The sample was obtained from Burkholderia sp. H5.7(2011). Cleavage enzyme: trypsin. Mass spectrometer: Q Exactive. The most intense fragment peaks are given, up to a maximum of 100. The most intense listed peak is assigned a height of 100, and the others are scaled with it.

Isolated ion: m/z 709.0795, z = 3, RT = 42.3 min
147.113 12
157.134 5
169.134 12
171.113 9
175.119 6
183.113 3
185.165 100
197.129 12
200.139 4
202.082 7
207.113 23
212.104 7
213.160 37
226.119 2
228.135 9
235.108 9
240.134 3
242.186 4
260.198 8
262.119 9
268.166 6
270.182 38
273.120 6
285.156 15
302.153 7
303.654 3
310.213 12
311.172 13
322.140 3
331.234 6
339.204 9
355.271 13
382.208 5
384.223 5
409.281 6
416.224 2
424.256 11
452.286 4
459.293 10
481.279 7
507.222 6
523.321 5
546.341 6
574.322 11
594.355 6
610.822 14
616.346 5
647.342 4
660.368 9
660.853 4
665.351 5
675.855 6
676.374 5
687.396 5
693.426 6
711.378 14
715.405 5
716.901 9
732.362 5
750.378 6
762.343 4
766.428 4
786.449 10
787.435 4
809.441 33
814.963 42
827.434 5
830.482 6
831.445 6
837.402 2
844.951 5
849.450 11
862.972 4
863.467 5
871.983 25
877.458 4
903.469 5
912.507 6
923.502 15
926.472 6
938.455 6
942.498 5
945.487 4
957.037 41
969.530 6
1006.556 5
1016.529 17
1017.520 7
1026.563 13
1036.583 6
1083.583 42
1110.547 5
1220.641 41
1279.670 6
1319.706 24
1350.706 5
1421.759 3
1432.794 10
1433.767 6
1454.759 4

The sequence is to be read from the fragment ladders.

Precursor record: m/z 709.0795 | charge 3+ | neutral mass 2124.217 Da.

y series, C-terminal residue first, counted from water plus a proton (19.018):
y1 147.113: +128.095 = K
y2 260.198: +113.085 = L/I
y3 331.234: +71.036 = A
y4 459.293: +128.059 = Q
y5 574.322: +115.029 = D
y6 687.396: +113.074 = L/I
y8 912.507: +225.111 = possibly P + Q
y9 969.530: +57.023 = G
y10 1026.563: +57.033 = G
y11 1083.583: +57.020 = G
y12 1220.641: +137.058 = H
y13 1319.706: +99.065 = V
y14 1432.794: +113.088 = L/I
What remains between the final y ion and the whole peptide (MH+)? 692.43 = an unassigned stretch

b ladder from the N-terminus, baseline proton = 1.007:
b2 213.160: +212.153 = possibly L/I + V
b3 270.182: +57.022 = G
b(n) 594.355: +324.173 = an unassigned stretch
b(n) 693.426: +99.071 = V

What the steps support is (212.153 Da)G(324.173 Da)VLVHGGG(225.111 Da)LDQALK; they leave the rest open. I and L are not distinguished.

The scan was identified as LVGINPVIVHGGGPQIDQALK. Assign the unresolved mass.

212.153 Da is LV, whose residues add up to 212.152.
324.173 Da is INP, whose residues add up to 324.180.
225.111 Da is PQ, whose residues add up to 225.111.
The peptide's calculated mass is 2124.206 Da.

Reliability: 0.99
Explained peaks: 147.113 y1, 169.134 PV-CO internal, 171.113 GI internal, 185.165 a2, 197.129 PV internal, 200.139 IN-CO internal, 212.104 NP internal, 213.160 b2, 226.119 PQ internal, 228.135 IN internal, 242.186 a3, 260.198 y2, 270.182 b3, 285.156 GIN internal, 310.213 PVI internal, 311.172 NPV internal, 331.234 y3, 339.204 PQI internal, 382.208 GINP internal, 384.223 VGIN internal, 409.281 PVIV internal, 424.256 INPV internal, 459.293 y4, 546.341 PVIVH internal, 574.322 y5, 594.355 b6, 610.822 y12²⁺, 660.368 y13²⁺, 687.396 y6, 693.426 b7, 716.901 y14²⁺, 766.428 y15²⁺, 814.963 y16²⁺, 862.972 y17-H2O²⁺, 863.467 y17-NH3²⁺, 871.983 y17²⁺, 912.507 y8, 957.037 y19²⁺, 969.530 y9, 1006.556 y20²⁺, 1026.563 y10, 1083.583 y11, 1220.641 y12, 1319.706 y13, 1432.794 y14